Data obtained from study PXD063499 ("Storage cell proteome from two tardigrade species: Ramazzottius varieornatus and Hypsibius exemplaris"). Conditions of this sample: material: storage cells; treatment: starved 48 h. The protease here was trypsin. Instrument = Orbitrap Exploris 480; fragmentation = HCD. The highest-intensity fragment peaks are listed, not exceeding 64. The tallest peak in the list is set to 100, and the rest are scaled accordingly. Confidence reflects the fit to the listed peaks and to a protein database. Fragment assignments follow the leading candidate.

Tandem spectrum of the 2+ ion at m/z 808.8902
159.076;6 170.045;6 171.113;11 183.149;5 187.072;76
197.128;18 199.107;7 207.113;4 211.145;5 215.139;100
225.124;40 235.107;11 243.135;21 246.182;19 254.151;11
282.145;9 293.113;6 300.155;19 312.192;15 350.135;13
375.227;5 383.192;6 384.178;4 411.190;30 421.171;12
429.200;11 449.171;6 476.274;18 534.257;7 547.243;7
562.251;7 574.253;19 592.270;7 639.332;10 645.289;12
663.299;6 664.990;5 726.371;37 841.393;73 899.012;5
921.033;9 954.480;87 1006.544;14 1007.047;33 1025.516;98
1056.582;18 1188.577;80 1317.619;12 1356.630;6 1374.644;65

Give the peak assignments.
y2 +VK 246.182
y3 +E 375.227
y4 +T 476.274
y5 +Y 639.332
y6 +S 726.371
y7 +D 841.393
y8 +L 954.480
y9 +A 1025.516
y10 +Y 1188.577
y11 +E 1317.619
y12 +G 1374.644
b2 +EL 243.135
b3 +G 300.155
b4 +E 429.200
b5 +Y 592.270
b6 +A 663.299
y12-H2O 1356.630
b2-H2O 225.124
b3-H2O 282.145
b4-H2O 411.190
b5-H2O 574.253
b6-H2O 645.289
a2 215.139
int. GE-CO 159.076
int. LG 171.113
int. GE 187.072
int. YA-CO 207.113
int. YA 235.107
int. EY 293.113
int. GEY 350.135
int. GEYA 421.171

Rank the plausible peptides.
ELGEYALDSYTEVK
Conf.: almost certain

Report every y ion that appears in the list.
y2, y3, y4, y5, y6, y7, y8, y9, y10, y11 and y12.

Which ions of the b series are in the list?
b2, b3, b4, b5 and b6.